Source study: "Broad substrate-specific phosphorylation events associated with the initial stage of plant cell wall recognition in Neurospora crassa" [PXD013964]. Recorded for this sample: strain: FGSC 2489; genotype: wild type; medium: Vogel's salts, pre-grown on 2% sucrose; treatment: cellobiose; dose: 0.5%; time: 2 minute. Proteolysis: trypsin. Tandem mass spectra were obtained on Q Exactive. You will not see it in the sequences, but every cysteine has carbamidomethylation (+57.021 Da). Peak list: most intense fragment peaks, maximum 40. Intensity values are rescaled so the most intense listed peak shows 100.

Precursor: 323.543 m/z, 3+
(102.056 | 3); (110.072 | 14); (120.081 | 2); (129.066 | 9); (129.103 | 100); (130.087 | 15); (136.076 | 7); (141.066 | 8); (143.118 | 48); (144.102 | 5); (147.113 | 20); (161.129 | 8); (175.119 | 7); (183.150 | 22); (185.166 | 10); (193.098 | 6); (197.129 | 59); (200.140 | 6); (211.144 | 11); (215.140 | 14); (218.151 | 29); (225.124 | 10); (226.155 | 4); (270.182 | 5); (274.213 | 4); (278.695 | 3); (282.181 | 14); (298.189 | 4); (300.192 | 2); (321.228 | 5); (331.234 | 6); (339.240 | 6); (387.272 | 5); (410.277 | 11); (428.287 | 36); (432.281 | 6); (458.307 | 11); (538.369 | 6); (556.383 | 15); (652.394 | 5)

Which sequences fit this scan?
ELGIKPIAK
Confidence in the match: 99%
Alternatives: nothing close

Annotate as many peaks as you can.
- a1, 102.056
- y1-H2O, 129.103
- y1-NH3, 130.087
- y1, 147.113
- y2-H2O, 200.140
- a2, 215.140
- y2, 218.151
- b2-H2O, 225.124
- y5-NH3++, 270.182
- y5++, 278.695
- internal PIA, 282.181
- y3, 331.234
- internal IKP, 339.240
- y4-H2O, 410.277
- y4, 428.287
- y5, 556.383

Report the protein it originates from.
acetyl-CoA C-acetyltransferase (NCU02571, Q7SHP4), residues 272 to 280.

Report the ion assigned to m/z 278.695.
m/z 278.695, ion y5++, the last 5 residues (KPIAK), charge 2+.